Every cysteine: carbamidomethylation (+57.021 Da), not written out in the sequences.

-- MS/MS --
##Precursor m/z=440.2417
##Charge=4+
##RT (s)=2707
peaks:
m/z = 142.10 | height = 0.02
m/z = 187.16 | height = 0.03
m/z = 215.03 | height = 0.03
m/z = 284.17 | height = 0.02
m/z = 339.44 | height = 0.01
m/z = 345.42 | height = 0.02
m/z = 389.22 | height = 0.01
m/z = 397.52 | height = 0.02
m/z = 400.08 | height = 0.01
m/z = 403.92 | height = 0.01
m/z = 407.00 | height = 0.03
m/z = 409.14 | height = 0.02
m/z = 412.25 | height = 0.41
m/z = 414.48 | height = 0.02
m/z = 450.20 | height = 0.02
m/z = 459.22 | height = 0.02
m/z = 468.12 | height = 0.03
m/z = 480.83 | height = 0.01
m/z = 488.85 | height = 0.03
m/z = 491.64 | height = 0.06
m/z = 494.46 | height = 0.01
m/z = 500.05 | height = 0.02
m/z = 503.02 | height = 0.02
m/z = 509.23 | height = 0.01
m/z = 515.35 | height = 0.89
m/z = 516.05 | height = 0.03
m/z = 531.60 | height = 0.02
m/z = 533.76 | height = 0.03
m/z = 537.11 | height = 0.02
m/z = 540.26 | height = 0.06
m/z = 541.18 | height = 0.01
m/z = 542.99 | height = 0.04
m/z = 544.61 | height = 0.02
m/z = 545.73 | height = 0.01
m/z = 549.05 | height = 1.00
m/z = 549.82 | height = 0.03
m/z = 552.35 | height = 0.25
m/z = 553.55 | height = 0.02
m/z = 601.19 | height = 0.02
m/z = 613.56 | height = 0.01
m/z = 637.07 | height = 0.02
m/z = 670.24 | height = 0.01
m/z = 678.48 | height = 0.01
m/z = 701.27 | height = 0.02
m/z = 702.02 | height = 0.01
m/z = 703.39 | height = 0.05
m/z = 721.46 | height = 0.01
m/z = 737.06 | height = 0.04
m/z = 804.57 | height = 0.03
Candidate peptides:
1) ITAAEALKHPWIS[+27.9949]HR, good, 85%
2) anything else, speculative, 15%
PTMs: formylation on S13
Elemental formula: C80H124N24O21
Error: +0.2 ppm
Precursor neutral mass: 1756.938 Da
Order not shown by the fragments: A4-E5, A6-H9, P10-W11, I12-R15
Fragment annotation: [(540.26, "y(4)"), (412.25, "y(6)^2"), (637.07, "y(10)^2"), (737.06, "y(12)^2"), (515.35, "y(13)^3"), (549.05, "y(14)^3"), (215.03, "b(2)"), (409.14, "y(3)-H2O"), (187.16, "a(2)"), (541.18, "y(4) iso1")]

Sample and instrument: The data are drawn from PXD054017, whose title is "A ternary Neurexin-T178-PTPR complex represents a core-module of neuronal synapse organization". Species in the dataset: Mus musculus and Rattus norvegicus. Conditions of this sample: material: brain membrane fraction; treatment: affinity purification with anti-RTN4R; method: Orbitrap Elite, CID top10. Enzyme: trypsin. The fragment scans are low resolution (about ±0.5 m/z).